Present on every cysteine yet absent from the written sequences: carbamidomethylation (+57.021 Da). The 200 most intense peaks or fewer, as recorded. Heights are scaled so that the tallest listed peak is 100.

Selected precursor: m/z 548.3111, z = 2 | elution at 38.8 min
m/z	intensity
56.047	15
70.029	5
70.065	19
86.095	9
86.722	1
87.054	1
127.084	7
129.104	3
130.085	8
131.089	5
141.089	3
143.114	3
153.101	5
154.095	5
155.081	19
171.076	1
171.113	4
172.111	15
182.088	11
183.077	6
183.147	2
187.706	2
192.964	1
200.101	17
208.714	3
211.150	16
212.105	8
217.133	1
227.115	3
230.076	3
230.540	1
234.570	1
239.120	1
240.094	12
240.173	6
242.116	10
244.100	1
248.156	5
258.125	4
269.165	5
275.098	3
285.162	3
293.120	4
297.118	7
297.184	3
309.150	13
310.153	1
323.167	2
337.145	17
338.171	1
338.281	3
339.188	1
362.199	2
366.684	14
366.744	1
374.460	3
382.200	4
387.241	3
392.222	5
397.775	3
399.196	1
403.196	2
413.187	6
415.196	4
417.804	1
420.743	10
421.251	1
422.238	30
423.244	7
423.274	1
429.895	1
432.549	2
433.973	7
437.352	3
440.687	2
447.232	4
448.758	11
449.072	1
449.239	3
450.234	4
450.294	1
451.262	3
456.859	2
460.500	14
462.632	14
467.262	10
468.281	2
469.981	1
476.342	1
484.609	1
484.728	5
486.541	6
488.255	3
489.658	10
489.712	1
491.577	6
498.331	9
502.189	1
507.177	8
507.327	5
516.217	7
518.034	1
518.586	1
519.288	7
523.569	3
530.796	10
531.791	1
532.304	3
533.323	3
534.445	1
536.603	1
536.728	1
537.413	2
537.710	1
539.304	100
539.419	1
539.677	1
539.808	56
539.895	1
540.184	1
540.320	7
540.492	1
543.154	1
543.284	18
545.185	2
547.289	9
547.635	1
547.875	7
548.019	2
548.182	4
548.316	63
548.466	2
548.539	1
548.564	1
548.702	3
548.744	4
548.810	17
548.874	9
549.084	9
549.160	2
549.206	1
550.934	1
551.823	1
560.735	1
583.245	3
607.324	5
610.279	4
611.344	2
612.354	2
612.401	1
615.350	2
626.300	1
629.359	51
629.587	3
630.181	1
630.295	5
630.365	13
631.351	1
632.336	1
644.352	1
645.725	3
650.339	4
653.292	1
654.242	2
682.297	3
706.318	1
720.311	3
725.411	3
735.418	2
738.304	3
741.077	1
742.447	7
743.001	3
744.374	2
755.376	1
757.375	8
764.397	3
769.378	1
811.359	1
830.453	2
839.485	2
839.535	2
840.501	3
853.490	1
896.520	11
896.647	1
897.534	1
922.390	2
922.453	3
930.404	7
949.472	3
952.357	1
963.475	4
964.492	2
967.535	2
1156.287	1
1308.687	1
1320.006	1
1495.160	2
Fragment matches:
248.16,y2
362.20,y3
532.30,y5
629.36,y6
742.45,y7
839.49,y8
896.52,y9
448.76,y9^2
967.54,y10
200.10,b2
467.26,b5
130.09,y1-NH3
611.34,y6-H2O
725.41,y7-NH3
182.09,b2-H2O
183.08,b2-NH3
240.09,b3-NH3
337.15,b4-NH3
449.24,b5-H2O
450.23,b5-NH3
830.45,b9-H2O
172.11,a2
539.30,precursor-H2O^2
70.07,immonium P
86.10,immonium L/I
87.05,immonium N
539.81,precursor-H2O^2 13C
Sequence: QAGPIPGINTK
How sure: high
Modifications: none; Elemental formula: C48H82N14O15; Monoisotopic mass: 1094.6084 Da; Precursor mass error: -0.7 ppm; Matched intensity: 35%; Backbone bonds with an ion: 8 of 10; Source protein: Lactoylglutathione lyase (L484_018049, W9R364); Protein positions: 257-267; Neutral mass: 1094.608 Da

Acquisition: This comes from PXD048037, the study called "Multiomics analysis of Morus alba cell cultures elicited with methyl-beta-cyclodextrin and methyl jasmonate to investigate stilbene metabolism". The biological source of the sample is Morus alba. Experimental condition: material: suspension culture cells; extract: total protein, phenol extraction, tryptic digest; time: 72 h. Proteins were subjected to digestion with trypsin. Note that the data were acquired on 6550 iFunnel Q-TOF LC/MS with CID fragmentation.